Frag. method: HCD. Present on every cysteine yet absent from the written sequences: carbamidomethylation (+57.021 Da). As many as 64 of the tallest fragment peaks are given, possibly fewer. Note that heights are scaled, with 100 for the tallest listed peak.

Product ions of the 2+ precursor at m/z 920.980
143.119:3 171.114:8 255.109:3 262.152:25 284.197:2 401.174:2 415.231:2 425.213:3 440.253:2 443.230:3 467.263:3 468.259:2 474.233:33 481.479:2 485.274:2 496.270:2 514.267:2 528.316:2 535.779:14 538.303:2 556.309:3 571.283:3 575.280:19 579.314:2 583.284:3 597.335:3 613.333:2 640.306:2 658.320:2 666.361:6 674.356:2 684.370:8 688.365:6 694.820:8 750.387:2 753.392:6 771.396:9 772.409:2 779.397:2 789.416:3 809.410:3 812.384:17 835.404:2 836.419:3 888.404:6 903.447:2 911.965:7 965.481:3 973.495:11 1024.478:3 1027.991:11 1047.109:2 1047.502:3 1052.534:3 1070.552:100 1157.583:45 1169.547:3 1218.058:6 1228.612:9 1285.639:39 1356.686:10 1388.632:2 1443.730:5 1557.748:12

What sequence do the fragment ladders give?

The neutral mass is 1839.945 Da for the 2+ precursor at m/z 920.980.

Beginning at water plus a proton (19.018), read the y ions from the C-terminus:
y2 262.152: +243.134 = a gap, perhaps D + K, or R + S
y4 474.233: +212.081 = a gap, perhaps D + P
y5 575.280: +101.047 = T
y6 688.365: +113.085 = L/I
y7 789.416: +101.051 = T
y9 973.495: +184.079 = a gap, perhaps P + S
y10 1070.552: +97.057 = P
y11 1157.583: +87.031 = S
y12 1228.612: +71.029 = A
y13 1285.639: +57.027 = G
y14 1356.686: +71.047 = A
y15 1443.730: +87.044 = S
Going from the last y ion to the whole peptide (MH+): 397.22 = an open gap

b series (read from the N-terminus; start 1.007, a proton):
b2 171.114: +170.107 = a gap, perhaps A + V, or G + L/I
b3 284.197: +113.083 = L/I
b ion 485.274: +201.077 = a gap, perhaps N + S
b ion 556.309: +71.035 = A
b ion 613.333: +57.024 = G
b ion 684.370: +71.037 = A
b ion 771.396: +87.026 = S
b ion 1052.534: +281.138 = an open gap

Across the two ladders, b 284.197 to the complement of y 1443.730: 114.03 = tentatively N, or G + G

These singly charged ions give only part of the sequence: [170.107]L[114.03]SAGASP[184.079]TLT[212.081][243.134]. Read L as L or I.

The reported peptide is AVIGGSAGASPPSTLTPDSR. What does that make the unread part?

The gap of 170.107 is AV, calculated 170.106.
The gap of 114.03 is GG, calculated 114.043.
The gap of 184.079 is PS, calculated 184.085.
The gap of 212.081 is PD, calculated 212.080.
The gap of 243.134 is SR, calculated 243.133.
The peptide's calculated mass is 1839.933 Da.

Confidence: near certain
Fragment ions:
a2 143.119
b2 171.114
y2 262.152
b3 284.197
b6-18 467.263
y4 474.233
b6 485.274
a7 528.316
y10^2 535.779
b7-18 538.303
b7 556.309
y5 575.280
b8 613.333
b9-18 666.361
b9 684.370
y6 688.365
b10-18 753.392
b10 771.396
y7 789.416
prec-18^2 911.965
y9 973.495
b13 1052.534
y10 1070.552
y11 1157.583
y12 1228.612
y13 1285.639
y14 1356.686
y15 1443.730
y17 1557.748